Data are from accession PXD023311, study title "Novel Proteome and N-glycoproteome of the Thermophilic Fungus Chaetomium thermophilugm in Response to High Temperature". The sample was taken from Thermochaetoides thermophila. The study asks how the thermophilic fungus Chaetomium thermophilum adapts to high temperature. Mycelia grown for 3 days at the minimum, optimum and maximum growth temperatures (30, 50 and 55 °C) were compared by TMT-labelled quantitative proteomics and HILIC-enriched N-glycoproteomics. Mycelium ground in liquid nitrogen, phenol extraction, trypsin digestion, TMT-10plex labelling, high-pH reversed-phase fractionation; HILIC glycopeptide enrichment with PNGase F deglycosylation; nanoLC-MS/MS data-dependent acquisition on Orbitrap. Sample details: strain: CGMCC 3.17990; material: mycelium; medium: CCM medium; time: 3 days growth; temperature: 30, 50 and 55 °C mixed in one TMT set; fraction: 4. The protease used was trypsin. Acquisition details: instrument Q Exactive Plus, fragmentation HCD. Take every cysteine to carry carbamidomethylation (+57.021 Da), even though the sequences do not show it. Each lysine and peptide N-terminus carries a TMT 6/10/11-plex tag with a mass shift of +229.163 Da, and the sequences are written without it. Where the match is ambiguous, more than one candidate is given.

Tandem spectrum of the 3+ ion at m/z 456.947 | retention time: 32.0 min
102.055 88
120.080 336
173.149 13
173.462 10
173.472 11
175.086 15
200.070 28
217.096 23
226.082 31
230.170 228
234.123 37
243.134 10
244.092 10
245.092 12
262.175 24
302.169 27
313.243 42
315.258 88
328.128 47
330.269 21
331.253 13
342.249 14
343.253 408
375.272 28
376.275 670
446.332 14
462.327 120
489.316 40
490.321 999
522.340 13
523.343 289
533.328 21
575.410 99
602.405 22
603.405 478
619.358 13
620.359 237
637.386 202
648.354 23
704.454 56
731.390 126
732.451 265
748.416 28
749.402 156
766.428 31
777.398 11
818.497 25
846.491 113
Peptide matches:
  LFLENFK: almost certain, 99%
Modifications: only the fixed ones | Chemical formula: C61[13C]8H107N11[15N]2O15 | Explained intensity: 89% | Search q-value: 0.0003 | Stretches of unproven order: none
Interpreted peaks: y1 376.275; y2 523.343; y2(2+) 262.175; y3 637.386; y4 766.428; b1 343.253; b2 490.321; b3 603.405; b4 732.451; b5 846.491; y3-NH3 620.359; y4-H2O 748.416; y4-NH3 749.402; a1 315.258; a2 462.327; a3 575.410; a4 704.454; a5 818.497; int(EN-H2O) 226.082; int(LE) 243.134; int(EN) 244.092; E immonium 102.055; F immonium 120.080; whole tag 230.170